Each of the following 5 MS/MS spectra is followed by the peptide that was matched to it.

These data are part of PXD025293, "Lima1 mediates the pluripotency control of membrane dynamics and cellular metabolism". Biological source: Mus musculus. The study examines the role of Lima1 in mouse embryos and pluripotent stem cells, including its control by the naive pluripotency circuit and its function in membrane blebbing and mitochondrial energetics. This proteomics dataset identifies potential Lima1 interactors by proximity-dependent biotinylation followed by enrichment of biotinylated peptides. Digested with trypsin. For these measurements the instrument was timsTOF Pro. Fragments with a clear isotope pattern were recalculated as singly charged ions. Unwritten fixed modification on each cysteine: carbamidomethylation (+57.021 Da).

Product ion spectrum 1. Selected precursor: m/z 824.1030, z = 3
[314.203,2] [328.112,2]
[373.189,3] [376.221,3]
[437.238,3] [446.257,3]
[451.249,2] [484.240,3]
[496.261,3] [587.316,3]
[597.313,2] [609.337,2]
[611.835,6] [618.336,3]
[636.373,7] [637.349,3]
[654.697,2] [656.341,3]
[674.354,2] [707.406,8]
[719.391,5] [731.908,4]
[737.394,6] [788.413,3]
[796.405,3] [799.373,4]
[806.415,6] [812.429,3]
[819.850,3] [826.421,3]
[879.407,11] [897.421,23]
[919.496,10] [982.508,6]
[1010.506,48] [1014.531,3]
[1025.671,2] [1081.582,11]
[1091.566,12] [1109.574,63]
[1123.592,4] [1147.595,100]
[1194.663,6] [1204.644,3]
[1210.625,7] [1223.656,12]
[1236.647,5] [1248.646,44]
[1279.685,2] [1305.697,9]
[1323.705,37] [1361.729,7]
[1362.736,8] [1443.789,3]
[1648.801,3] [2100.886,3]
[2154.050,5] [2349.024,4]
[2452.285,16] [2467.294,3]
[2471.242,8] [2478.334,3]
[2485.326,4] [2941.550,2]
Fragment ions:
y4	376.221
y6	636.373
y7	707.406
y11	1147.595
y12	1248.646
y13	1361.729
b7	737.394
b8	897.421
b9	1010.506
b10	1109.574
b11++	611.835
b12	1323.705
b20++	1091.566
y14-NH3	1443.789
b6-H2O	618.336
b7-H2O	719.391
b8-H2O	879.407
b11-H2O	1204.644
b12-H2O	1305.697
a9	982.508
a10	1081.582
internal PDD	328.112
internal CLV	373.189
y13 isotope	1362.736
Possible sequences: {"GHQLSITCLVITPDDLAIFSAAK": "90%"}
Share of listed intensity explained: 72%
From protein: U3 small nucleolar RNA-interacting protein 2 (Rrp9, Q91WM3)

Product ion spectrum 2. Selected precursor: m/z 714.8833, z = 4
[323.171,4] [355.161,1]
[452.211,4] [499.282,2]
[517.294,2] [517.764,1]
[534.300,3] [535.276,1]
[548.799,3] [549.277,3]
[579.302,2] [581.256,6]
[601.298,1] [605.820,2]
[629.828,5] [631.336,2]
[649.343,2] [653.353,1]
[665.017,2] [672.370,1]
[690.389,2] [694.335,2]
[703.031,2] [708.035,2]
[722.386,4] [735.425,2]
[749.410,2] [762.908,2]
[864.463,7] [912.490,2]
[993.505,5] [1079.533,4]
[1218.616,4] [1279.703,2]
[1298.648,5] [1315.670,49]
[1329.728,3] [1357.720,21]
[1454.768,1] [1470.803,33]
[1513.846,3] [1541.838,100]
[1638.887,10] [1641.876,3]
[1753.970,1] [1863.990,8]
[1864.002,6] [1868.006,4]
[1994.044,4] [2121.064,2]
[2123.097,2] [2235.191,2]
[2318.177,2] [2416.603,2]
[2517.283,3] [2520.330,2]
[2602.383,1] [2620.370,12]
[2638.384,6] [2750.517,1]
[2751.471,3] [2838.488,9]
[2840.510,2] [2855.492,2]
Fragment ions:
y10	1218.616
y11	1315.670
y15++	864.463
b10++	629.828
b12	1470.803
b13	1541.838
b14	1638.887
b19+++	749.410
y10-NH3++	601.298
y11-NH3	1298.648
b13-NH3++	762.908
Possible sequences: {"TKPFHRKFSELVAPGHVQWM[Oxidation]AVFK": "85%"}
Share of listed intensity explained: 55%
From protein: Serine/threonine-protein kinase MRCK beta (Cdc42bpb, Q7TT50)

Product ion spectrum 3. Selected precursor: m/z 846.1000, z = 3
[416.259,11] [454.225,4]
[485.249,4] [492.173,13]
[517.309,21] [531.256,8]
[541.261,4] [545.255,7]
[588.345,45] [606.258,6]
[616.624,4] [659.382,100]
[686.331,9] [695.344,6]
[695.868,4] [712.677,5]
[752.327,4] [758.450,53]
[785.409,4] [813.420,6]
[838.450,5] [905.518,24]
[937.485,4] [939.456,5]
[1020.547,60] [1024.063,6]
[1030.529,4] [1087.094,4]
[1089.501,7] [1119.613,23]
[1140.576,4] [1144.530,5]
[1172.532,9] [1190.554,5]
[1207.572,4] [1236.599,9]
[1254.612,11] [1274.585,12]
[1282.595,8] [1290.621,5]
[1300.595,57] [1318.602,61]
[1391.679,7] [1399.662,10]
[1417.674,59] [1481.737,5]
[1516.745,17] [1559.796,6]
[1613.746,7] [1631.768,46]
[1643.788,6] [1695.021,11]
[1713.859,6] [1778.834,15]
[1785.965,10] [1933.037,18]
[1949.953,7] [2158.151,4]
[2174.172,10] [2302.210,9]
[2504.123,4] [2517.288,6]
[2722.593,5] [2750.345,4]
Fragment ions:
y3	416.259
y4	517.309
y5	588.345
y6	659.382
y7	758.450
y8	905.518
y9	1020.547
y10	1119.613
y19++	1087.094
y20	2302.210
b4	492.173
b6	752.327
b9	1089.501
b9++	545.255
b10	1190.554
b11	1318.602
b12	1417.674
b13	1516.745
b14	1631.768
b15	1778.834
b16++	939.456
b5-CH4SO	541.261
b10-H2O	1172.532
b11-CH4SO	1254.612
b11-H2O	1300.595
b12-H2O	1399.662
b14-H2O	1613.746
internal FTHV	485.249
Possible sequences: {"M[Oxidation]SEQIFTHVTQVVDFVAATLQR": "99%"}
Share of listed intensity explained: 75%
From protein: Transport and Golgi organization protein 6 homolog (Tango6, Q8C3S2)

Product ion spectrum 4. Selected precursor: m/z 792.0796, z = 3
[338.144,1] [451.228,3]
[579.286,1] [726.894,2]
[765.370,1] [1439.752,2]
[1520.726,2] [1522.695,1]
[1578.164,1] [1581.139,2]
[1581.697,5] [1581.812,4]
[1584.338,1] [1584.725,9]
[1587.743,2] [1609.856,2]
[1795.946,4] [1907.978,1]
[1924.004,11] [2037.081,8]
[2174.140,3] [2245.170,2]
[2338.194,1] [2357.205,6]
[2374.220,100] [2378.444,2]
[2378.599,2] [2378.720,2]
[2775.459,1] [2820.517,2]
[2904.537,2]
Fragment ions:
y13	1609.856
y14	1795.946
y15	1924.004
y16	2037.081
y17	2174.140
y18	2245.170
b3	338.144
b4	451.228
b5	579.286
b6	765.370
precursor	2374.220
Possible sequences: {"[Acetyl]-SAHLQWMVVRNCSSFLIKR": "90%"}
Share of listed intensity explained: 74%
From protein: Large ribosomal subunit protein eL28 (Rpl28, P41105)

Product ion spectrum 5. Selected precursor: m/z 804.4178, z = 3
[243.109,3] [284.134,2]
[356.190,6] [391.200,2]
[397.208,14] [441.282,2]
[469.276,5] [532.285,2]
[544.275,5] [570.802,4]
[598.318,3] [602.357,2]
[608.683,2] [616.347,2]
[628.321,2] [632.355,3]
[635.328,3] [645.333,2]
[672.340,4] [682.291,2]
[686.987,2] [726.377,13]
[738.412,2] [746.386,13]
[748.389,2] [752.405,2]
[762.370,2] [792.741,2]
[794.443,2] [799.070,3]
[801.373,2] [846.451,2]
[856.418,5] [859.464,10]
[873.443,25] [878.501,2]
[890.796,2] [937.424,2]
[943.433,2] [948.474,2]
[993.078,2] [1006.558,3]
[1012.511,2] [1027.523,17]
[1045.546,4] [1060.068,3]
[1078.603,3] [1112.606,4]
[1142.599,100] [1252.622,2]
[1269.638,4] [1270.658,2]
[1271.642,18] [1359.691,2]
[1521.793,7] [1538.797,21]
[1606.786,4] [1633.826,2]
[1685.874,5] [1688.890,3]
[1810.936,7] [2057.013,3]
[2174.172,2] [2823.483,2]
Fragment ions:
y3	391.200
y6	746.386
y7	859.464
y8	1045.546
y9	1142.599
y10	1271.642
y13	1538.797
y14	1685.874
b2	243.109
b3	356.190
b4	469.276
b5	598.318
b6	726.377
b7	873.443
b9	1027.523
b11	1269.638
y9-CH4SO	1078.603
b7-NH3	856.418
b11-NH3	1252.622
a4	441.282
internal PGIE	397.208
internal PWLNQI	752.405
Possible sequences: {"NQLLEQFPGIEPWLNQIM[Oxidation]PK": "99%"}
Share of listed intensity explained: 72%
From protein: Malignant T-cell-amplified sequence 1 (Mcts1, Q9DB27)